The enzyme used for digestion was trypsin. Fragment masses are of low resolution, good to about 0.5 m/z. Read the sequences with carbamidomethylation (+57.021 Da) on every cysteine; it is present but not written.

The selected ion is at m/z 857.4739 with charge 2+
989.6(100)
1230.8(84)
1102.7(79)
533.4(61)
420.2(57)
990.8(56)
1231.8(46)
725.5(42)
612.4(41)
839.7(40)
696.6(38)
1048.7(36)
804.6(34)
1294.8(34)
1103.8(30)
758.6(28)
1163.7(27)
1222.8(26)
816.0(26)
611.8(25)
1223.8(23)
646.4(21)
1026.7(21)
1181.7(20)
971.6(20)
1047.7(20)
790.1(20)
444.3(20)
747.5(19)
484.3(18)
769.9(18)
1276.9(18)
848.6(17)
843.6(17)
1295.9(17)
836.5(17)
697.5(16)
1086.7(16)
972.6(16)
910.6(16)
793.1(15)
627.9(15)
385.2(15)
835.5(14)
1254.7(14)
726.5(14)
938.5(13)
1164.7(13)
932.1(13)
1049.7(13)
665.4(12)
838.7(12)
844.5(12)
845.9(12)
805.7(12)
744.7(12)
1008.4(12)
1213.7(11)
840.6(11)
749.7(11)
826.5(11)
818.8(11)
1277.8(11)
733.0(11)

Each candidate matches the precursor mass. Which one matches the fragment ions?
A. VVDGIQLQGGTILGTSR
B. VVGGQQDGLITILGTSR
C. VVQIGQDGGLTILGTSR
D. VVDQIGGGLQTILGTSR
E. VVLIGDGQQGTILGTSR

Which one? A, VVDGIQLQGGTILGTSR. Matched b and y ions by option: 15 for A, 7 for B, 7 for C, 11 for D and 10 for E.

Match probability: 99%
Fragment annotation:
- 420.2: y4
- 484.3: b5
- 533.4: y5
- 612.4: b6
- 646.4: y6
- 725.5: b7
- 726.5: b7 iso1
- 747.5: y7
- 758.6: y15++
- 804.6: y8
- 805.7: y8 iso1
- 835.5: b8-H2O
- 836.5: b8-NH3
- 843.6: y9-H2O
- 848.6: precursor-H2O++
- 910.6: b9
- 971.6: y10-H2O
- 989.6: y10
- 990.8: y10 iso1
- 1102.7: y11
- 1103.8: y11 iso1
- 1163.7: b12-H2O
- 1181.7: b12
- 1213.7: y12-NH3
- 1230.8: y12
- 1231.8: y12 iso1
- 1276.9: b13-H2O
- 1294.8: b13
- 1295.9: b13 iso1